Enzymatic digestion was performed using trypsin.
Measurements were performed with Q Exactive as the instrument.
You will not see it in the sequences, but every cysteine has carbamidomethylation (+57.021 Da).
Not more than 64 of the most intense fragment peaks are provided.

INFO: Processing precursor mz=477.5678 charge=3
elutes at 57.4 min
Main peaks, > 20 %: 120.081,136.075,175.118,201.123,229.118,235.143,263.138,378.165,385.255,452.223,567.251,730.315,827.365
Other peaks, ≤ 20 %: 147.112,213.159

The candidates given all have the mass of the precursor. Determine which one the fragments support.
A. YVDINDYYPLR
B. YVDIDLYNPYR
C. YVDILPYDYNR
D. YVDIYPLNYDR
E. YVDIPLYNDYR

Choose C, YVDILPYDYNR. Per candidate, the matched b and y ions number 4 for A, 3 for B, 7 for C, 4 for D and 5 for E.

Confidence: 99%
Peaks accounted for: 136.08 -> imm Y, 175.12 -> y1+, 201.12 -> int DI-CO, 229.12 -> int DI, 235.14 -> a2+, 263.14 -> b2+, 378.17 -> b3+, 452.22 -> y3+, 567.25 -> y4+, 730.32 -> y5+, 827.37 -> y6+